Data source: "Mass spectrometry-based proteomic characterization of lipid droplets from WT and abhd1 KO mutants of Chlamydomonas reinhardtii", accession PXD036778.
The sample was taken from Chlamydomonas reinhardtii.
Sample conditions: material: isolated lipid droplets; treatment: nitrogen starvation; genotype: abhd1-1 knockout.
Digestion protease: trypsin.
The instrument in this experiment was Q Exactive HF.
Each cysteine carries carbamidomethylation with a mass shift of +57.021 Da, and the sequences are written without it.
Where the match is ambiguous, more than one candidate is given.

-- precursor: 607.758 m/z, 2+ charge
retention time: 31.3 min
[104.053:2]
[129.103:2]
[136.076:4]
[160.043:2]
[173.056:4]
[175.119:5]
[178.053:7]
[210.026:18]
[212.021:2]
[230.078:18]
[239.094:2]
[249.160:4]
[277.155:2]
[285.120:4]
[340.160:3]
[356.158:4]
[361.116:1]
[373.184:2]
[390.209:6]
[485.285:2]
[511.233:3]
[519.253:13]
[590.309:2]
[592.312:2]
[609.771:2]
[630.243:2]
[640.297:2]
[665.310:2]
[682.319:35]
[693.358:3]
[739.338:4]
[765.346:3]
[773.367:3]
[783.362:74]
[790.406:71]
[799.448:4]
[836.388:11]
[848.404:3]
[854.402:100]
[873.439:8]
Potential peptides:
1. DGGMATYENTR (99%)
Modifications: none
Calculated mass: 1213.5034 Da
Matched intensity: 62%
From protein: Terpene cyclase/mutase family member (CHLRE_01g011100v5, A0A2K3E5J2)
Protein positions: 537-547
Organism: Chlamydomonas reinhardtii
Residues whose order the peaks leave open: D1-G2, N9-T10
Ion assignments:
[104.053:2] immonium M
[129.103:2] unknown
[136.076:4] immonium Y
[160.043:2] unknown
[173.056:4] b2
[175.119:5] y1
[178.053:7] unknown
[210.026:18] unknown
[212.021:2] unknown
[230.078:18] b3
[239.094:2] unknown
[249.160:4] unknown
[277.155:2] unknown
[285.120:4] unknown
[340.160:3] unknown
[356.158:4] unknown
[361.116:1] b4
[373.184:2] y3-NH3
[390.209:6] y3
[485.285:2] unknown
[511.233:3] unknown
[519.253:13] y4
[590.309:2] unknown
[592.312:2] unknown
[609.771:2] unknown
[630.243:2] unknown
[640.297:2] unknown
[665.310:2] unknown
[682.319:35] y5
[693.358:3] unknown
[739.338:4] unknown
[765.346:3] unknown
[773.367:3] unknown
[783.362:74] y6
[790.406:71] unknown
[799.448:4] unknown
[836.388:11] y7-H2O
[848.404:3] unknown
[854.402:100] y7
[873.439:8] unknown